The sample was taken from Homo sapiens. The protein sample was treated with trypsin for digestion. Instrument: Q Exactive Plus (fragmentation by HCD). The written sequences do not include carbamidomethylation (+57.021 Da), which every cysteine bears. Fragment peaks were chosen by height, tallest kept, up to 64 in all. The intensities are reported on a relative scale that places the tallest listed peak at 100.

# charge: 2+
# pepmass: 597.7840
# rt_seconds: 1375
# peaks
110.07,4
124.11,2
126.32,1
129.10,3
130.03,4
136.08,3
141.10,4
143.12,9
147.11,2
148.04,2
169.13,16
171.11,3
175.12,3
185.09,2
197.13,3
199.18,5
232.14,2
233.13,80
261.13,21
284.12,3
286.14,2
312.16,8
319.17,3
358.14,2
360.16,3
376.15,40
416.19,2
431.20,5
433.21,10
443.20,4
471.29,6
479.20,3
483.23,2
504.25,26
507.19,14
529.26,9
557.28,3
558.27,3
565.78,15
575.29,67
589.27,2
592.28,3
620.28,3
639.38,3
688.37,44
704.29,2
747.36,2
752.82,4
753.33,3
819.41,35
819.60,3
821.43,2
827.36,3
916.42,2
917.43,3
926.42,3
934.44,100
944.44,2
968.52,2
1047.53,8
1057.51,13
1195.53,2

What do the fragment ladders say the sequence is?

The neutral mass is 1193.553 Da for the 2+ precursor at m/z 597.7840.

From the C-terminus, the y series, with water plus one proton (19.018) as its origin:
y1 175.12: +156.10 = R
y2 232.14: +57.02 = G
y3 319.17: +87.03 = S
y4 433.21: +114.04 = N
y5 504.25: +71.04 = A
y6 575.29: +71.04 = A
y7 688.37: +113.08 = L/I
y8 819.41: +131.04 = M
y9 934.44: +115.03 = D
y10 1047.53: +113.09 = L/I
From the final y ion to the whole peptide (MH+): 147.03 = M(+15.99)

b ions in order from the N-terminus, measured from a proton (1.007):
b2 261.13: +260.12 = tentatively L/I + M(+15.99), or P + Y, order unknown
b3 376.15: +115.02 = D
b4 507.19: +131.04 = M
b5 620.28: +113.09 = L/I

Sequence matched: M(+15.99)IDMLAANSGR (theoretical mass 1193.553 Da). The mass differences alone cannot distinguish L from I.

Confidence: almost certain, 99%
Fragment matches:
- 175.12: y1
- 197.13: b2-CH4SO
- 232.14: y2
- 233.13: a2
- 261.13: b2
- 312.16: b3-CH4SO
- 319.17: y3
- 358.14: b3-H2O
- 360.16: IDM internal
- 376.15: b3
- 416.19: y4-NH3
- 431.20: DMLA internal
- 433.21: y4
- 479.20: a4
- 504.25: y5
- 507.19: b4
- 557.28: y6-H2O
- 565.78: parent-CH4SO(2+)
- 575.29: y6
- 589.27: parent-NH3(2+)
- 592.28: a5
- 620.28: b5
- 688.37: y7
- 819.41: y8
- 934.44: y9
- 1047.53: y10